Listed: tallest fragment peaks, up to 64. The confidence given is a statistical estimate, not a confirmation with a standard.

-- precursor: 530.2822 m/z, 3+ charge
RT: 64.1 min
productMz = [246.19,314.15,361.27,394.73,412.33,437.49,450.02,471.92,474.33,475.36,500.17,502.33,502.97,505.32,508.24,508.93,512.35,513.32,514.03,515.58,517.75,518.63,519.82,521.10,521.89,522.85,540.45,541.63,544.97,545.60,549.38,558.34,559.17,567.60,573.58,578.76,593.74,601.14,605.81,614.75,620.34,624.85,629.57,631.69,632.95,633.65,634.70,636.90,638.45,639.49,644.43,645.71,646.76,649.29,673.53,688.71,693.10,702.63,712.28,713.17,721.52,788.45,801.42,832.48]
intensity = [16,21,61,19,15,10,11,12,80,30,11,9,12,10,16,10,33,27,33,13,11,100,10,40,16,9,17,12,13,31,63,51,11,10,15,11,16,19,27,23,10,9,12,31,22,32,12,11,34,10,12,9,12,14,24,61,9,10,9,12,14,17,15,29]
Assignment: VLTPYNIDQALDAR (0.99)
Mods: none
Calculated mass: 1587.8257 Da
Intensity explained: 41%
Bonds covered: 8 of 13
Peak labels: y2 +AR 246.19, y3 +D 361.27, y4 +L 474.33, y5 +A 545.60, y6 +Q 673.53, y7 +D 788.45, y7++ 394.73, y9++ +NI 508.24, y11++ +PY 638.45, b3 +VLT 314.15, b7 801.42, b10++ +DQA 558.34, b9-H2O++ 514.03, b10-H2O++ 549.38, y12++ or b6 688.71, y4 isotope 475.36

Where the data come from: Species: Magallana gigas. Recorded for this sample: material: gill mitochondria. Proteins were cut into peptides with trypsin. For these spectra the fragmentation method was CID. The fragment scans are low resolution (about ±0.5 m/z).